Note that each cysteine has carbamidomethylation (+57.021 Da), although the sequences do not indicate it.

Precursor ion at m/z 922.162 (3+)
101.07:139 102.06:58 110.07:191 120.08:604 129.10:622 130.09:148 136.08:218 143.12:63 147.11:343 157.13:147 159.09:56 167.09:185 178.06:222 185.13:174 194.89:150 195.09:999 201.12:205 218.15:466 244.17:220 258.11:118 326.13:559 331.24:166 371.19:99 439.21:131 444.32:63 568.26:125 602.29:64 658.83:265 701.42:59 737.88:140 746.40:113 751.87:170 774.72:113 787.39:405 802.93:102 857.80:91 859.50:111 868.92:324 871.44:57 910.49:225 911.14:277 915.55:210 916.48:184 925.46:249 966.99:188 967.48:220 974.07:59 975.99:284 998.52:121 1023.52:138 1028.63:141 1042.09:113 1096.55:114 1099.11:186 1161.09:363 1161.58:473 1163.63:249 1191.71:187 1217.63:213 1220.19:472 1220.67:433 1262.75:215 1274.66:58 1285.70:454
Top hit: GHMLENHVERLWAYLTIQELLAK (confidence 0.99)
Chemical formula: C126H198N34O34S; Theoretical neutral mass: 2763.4530 Da; Share of listed intensity explained: 75%; Bond coverage: 19 of 22; Source protein: Inter-alpha-trypsin inhibitor heavy chain H1 (ITIH1, P19827); Protein's organism: Homo sapiens; Observed mass: 2763.464 Da
Peaks accounted for:
Imm-Q: 101.07
Imm-E: 102.06
Imm-H: 110.07
y1-18: 129.10
y1-17: 130.09
Imm-Y: 136.08
y1: 147.11
int LA-28: 157.13
Imm-W: 159.09
a2: 167.09
int LA: 185.13
b2: 195.09
y2-17: 201.12
y2: 218.15
int QE: 258.11
b3: 326.13
y3: 331.24
int IQE: 371.19
b4: 439.21
y4: 444.32
b5: 568.26
b10^2+: 602.29
b11^2+: 658.83
y6: 701.42
b12^2+: 751.87
b13^2+: 787.39
y14^2+: 859.50
b14^2+: 868.92
y8: 915.55
p-17^3+: 916.48
b15^2+: 925.46
b16-18^2+: 966.99
b16-17^2+: 967.48
b16^2+: 975.99
b17-18^2+: 1023.52
y9: 1028.63
y17^2+: 1042.09
b18^2+: 1096.55
y18^2+: 1099.11
b19^2+: 1161.09
y19^2+: 1163.63
y10: 1191.71
b20^2+: 1217.63
y20^2+: 1220.19
y11: 1262.75
y21^2+: 1285.70

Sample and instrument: The sample is from Homo sapiens. Digestion of the proteins employed trypsin. For these spectra the fragmentation method was HCD.